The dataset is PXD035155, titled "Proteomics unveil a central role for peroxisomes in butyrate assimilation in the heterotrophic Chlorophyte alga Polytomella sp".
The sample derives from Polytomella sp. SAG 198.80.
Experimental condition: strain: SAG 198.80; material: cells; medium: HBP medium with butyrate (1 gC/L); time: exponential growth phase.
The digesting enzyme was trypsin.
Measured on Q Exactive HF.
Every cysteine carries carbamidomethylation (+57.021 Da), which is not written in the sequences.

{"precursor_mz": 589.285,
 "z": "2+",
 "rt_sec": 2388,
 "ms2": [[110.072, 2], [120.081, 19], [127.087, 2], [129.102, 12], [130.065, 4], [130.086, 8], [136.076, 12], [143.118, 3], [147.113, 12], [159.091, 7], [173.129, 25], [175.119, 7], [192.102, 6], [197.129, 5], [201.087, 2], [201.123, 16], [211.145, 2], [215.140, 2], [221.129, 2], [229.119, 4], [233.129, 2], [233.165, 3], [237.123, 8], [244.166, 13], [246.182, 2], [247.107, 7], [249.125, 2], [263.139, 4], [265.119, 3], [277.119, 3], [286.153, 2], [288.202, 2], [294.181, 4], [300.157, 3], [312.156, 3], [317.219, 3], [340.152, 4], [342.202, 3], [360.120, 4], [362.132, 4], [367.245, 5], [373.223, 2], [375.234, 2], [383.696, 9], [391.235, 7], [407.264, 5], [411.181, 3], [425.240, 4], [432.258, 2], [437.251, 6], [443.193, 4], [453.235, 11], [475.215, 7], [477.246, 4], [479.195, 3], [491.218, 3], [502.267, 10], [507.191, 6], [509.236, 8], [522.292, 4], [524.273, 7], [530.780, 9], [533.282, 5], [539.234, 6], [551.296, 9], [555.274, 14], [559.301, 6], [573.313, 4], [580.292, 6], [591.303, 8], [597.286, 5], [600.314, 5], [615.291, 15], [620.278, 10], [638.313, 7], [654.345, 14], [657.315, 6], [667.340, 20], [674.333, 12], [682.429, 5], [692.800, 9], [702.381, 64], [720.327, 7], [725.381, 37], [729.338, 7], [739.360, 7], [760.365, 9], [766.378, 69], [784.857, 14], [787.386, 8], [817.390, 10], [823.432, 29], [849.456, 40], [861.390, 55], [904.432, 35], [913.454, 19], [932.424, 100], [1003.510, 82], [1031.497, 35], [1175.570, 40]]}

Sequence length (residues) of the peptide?
Its length is 9 residues.

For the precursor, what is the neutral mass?
In daltons, 1176.555, from (m/z − 1.00728) × 2.

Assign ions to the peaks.
120.081,immonium F
129.102,y1-H2O
130.086,y1-NH3
136.076,immonium Y
147.113,y1
237.123,a2
247.107,b2-H2O
265.119,b2
383.696,y6++
407.264,y3
509.236,b4
522.292,y4
702.381,y6-CH4SO
766.378,y6
849.456,y7-CH4SO
913.454,y7

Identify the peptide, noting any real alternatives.
YTFPM[+15.9949]DFLK - 0.98

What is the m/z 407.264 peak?
m/z 407.264 is labelled y3, which refers to the last 3 residues (FLK), charge 1+.

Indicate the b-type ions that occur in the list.
b2 and b4.

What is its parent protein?
GMP phosphodiesterase delta subunit domain-containing protein (PPAR00522_LOCUS244, A0A7S0UIK8, Polytomella parva), residues 80 to 88.